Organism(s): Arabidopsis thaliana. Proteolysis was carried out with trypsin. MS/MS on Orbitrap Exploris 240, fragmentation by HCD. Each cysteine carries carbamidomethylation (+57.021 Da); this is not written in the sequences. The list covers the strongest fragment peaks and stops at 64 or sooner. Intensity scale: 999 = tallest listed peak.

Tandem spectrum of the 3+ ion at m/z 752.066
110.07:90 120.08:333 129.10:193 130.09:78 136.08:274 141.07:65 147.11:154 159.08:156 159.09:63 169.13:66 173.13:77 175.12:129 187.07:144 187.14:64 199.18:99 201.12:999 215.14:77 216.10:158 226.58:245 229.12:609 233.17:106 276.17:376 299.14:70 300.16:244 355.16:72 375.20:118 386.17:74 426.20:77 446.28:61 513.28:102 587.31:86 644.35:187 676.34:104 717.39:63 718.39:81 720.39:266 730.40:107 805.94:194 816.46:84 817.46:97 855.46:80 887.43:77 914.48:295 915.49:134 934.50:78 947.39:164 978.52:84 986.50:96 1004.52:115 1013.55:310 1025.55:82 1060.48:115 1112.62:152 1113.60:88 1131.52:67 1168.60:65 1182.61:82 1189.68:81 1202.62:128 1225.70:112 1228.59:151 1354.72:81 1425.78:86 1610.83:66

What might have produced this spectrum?
DLASGTVGGAAQ[+0.9840]LVVGHPFDTIK - near certain

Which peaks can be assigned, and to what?
a2 = 201.12 | b2 = 229.12 | Imm-F = 120.08 | y9 = 1013.55 | y8 = 914.48 | y6 = 720.39 | b3 = 300.16 | y16++ = 805.94 | y1-H2O = 129.10 | int(ASG) = 216.10 | int(AS) = 159.08 | y1 = 147.11 | y10 = 1112.62 | y21-H2O++ = 1004.52 | y11 = 1225.70 | Imm-H = 110.07 | y13 = 1425.78 | y17++ = 855.46 | y19++ = 934.50 | y1-NH3 = 130.09 | b5-H2O = 426.20 | int(TI) = 215.14 | int(AS-H2O) = 141.07 | int(TI-CO) = 187.14

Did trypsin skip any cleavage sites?
Missed cleavages: none.

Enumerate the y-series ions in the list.
y1, y6, y8, y9, y10, y11, y13, y16, y17 and y19.

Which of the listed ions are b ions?
b2 and b3.